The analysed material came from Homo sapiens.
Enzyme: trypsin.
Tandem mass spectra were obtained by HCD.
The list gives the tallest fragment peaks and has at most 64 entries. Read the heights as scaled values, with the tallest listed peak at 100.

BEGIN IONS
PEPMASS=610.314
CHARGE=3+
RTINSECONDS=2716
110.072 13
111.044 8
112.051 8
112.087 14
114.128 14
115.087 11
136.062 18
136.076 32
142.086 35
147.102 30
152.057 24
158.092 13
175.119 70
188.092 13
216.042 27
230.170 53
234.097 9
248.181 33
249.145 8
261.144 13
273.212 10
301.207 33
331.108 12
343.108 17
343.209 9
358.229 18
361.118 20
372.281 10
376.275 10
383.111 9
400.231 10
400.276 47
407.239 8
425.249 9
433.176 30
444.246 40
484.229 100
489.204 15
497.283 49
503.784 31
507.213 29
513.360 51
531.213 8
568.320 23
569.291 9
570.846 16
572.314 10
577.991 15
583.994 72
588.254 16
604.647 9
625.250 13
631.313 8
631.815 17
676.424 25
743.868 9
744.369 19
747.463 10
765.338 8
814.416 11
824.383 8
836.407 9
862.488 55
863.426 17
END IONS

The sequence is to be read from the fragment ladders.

Converting the precursor at m/z 610.314 (3+) to neutral mass gives 1827.920 Da.

y series, read from the C-terminus, starting from water plus a proton (19.018):
y1 175.119: +156.101 = R
y3 343.209: +168.090 = a gap, perhaps A + P
y4 400.231: +57.022 = G
y5 497.283: +97.052 = P
y6 568.320: +71.037 = A
Final y -> MH+: 1260.61 = an unassigned stretch

b series, reading in from the N-terminus, initial value a proton (1.007):
b1 301.207: +300.200 = A with the terminal +229.16
b2 400.276: +99.069 = V
b3 513.360: +113.084 = L/I
b4 676.424: +163.064 = Y
b5 747.463: +71.039 = A
b6 862.488: +115.025 = D

Across the two ladders, b 862.488 to the complement of y 568.320: 399.13 = an unassigned stretch

These steps get as far as (tmt)-AVLYAD(399.13 Da)APG(168.090 Da)R, leaving the gaps open. Any L could be I.

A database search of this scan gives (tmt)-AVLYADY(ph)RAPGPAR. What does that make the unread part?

399.13 = Y(ph)R (calculated 399.131)
168.090 = PA (calculated 168.090)
The whole peptide comes to 1827.924 Da, against 1827.920 measured.

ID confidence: near certain, 99%
Identified fragments: y8²⁺ = 484.229 | y1 = 175.119 | b6 = 862.488 | intact tag = 230.170 | b3 = 513.360 | y5 = 497.283 | b2 = 400.276 | b1 = 301.207 | Imm-Y = 136.076 | Imm-Y(ph) = 216.042 | b4 = 676.424 | y6 = 568.320 | Imm-R-NH3 = 112.087 | y1-NH3 = 158.092 | a1 = 273.212 | y4 = 400.231 | b5 = 747.463 | a2 = 372.281 | b11²⁺ = 743.868 | y3 = 343.209 | y5²⁺ = 249.145 | b8²⁺ = 631.313